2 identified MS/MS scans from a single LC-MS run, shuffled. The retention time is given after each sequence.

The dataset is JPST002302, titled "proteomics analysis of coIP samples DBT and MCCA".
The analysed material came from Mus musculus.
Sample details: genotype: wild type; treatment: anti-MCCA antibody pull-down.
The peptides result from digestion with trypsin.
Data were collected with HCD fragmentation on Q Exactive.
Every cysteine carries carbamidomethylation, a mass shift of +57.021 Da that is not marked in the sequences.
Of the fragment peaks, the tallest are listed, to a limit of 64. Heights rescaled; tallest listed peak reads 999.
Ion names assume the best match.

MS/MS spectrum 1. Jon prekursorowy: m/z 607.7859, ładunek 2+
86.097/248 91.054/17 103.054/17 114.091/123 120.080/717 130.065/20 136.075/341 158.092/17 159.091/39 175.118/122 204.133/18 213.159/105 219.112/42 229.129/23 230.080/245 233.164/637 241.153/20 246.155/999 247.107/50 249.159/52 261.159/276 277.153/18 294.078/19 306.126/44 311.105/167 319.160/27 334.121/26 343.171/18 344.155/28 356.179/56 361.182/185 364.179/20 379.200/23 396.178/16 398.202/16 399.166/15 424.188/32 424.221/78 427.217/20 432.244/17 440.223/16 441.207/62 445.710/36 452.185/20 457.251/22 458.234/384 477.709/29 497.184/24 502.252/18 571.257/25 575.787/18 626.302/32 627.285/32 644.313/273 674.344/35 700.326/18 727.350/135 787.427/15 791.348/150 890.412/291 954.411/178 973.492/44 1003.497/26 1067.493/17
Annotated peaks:
- y(1), 175.118
- y(2), 246.155
- y(3), 361.182
- y(4), 458.234
- y(5), 644.313
- y(6), 791.348
- y(6) 2+, 396.178
- y(7), 954.411
- y(7) 2+, 477.709
- y(8), 1067.493
- b(2), 261.159
- b(3), 424.221
- b(4), 571.257
- y(1)-NH3, 158.092
- y(2)-NH3, 229.129
- y(3)-H2O, 343.171
- y(3)-NH3, 344.155
- y(4)-H2O, 440.223
- y(4)-NH3, 441.207
- y(5)-NH3, 627.285
- y(6)-CH4SO, 727.350
- y(6)-CH4SO 2+, 364.179
- y(7)-CH4SO, 890.412
- y(7)-CH4SO 2+, 445.710
- y(8)-CH4SO, 1003.497
- a(2), 233.164
- prec-CH4SO 2+, 575.787
- int. LY-CO, 249.159
- int. LY, 277.153
- int. M(ox)W-CO, 306.126
- int. YM(ox), 311.105
- int. M(ox)W, 334.121
- int. WPN(deam), 399.166
- int. LYM(ox), 424.188
- int. YM(ox)W, 497.184
- imm(L/I), 86.097
- imm(F), 120.080
- imm(Y), 136.075
- imm(W), 159.091
Candidate sequences: {"FLYM(ox)WPN(deam)AR": 0.99}
Elution time: 26.4 minutes

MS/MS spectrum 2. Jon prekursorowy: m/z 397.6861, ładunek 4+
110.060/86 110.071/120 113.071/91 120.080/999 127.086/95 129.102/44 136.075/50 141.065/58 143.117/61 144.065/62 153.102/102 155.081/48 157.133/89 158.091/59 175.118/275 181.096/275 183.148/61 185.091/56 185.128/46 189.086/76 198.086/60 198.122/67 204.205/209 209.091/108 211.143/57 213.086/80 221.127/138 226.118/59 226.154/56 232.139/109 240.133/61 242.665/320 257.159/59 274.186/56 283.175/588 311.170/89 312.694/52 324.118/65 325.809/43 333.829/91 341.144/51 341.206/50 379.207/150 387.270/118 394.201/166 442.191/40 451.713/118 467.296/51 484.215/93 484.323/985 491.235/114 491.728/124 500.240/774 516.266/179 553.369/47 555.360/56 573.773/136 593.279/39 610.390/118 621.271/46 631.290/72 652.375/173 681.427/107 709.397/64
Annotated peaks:
- y(1), 175.118
- y(2), 232.139
- y(3), 379.207
- y(4), 516.266
- y(5), 631.290
- y(6) 2+, 394.201
- y(7) 2+, 451.713
- y(8) 2+, 500.240
- y(8) 3+, 333.829
- y(9) 2+, 573.773
- b(1), 155.081
- b(2), 226.118
- b(3), 341.144
- b(4), 442.191
- y(1)-NH3, 158.091
- y(8)-H2O 2+, 491.235
- y(8)-NH3 2+, 491.728
- b(2)-NH3, 209.091
- b(3)-NH3, 324.118
- a(1), 127.086
- a(2), 198.122
- int. PD-CO, 185.091
- int. PD, 213.086
- int. PDRD, 484.215
- int. PDRDH, 621.271
- imm(H), 110.071
- imm(F), 120.080
Candidate sequences: {"(+26)-QADTFPDRDHFGR": 0.85}
Elution time: 14.2 minutes